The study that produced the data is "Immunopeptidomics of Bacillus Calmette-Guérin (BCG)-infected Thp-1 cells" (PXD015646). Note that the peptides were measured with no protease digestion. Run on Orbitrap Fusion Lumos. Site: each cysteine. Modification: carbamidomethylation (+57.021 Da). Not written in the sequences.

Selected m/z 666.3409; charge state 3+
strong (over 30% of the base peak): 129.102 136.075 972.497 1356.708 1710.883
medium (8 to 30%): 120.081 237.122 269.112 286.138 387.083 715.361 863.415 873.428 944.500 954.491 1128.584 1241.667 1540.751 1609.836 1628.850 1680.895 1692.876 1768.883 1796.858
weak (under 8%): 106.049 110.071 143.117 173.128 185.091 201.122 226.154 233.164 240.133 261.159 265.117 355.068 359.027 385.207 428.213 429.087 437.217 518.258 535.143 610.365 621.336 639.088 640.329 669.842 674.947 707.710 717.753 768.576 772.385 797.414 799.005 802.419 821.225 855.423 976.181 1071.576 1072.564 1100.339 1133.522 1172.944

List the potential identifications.
DKKEDVGTVVGIDLGTTYS
Assignment confidence: very strong

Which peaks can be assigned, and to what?
  106.049 y1
  136.075 immonium Y
  173.128 int. TV-CO
  201.122 int. TV
  237.122 int. TY-CO
  265.117 int. TY
  269.112 y2
  286.138 int. GID
  385.207 int. VGID
  428.213 b8-H2O 2+
  437.217 b8 2+
  621.336 b12 2+
  669.842 b13-H2O 2+
  715.361 b6
  772.385 b7
  855.423 b8-H2O
  873.428 b8
  944.500 a9
  954.491 b9-H2O
  972.497 b9
  1071.576 b10
  1128.584 b11
  1241.667 b12
  1356.708 b13
  1609.836 b16-H2O
  1710.883 b17-H2O

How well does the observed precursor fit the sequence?
Theoretical m/z = 666.3406, thus error = +0.4 ppm.

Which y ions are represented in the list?
y1 and y2.

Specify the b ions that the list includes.
b6, b7, b8, b9, b10, b11, b12 and b13.

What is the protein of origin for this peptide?
Endoplasmic reticulum chaperone BiP (HSPA5, P11021, Homo sapiens), residues 22 to 40.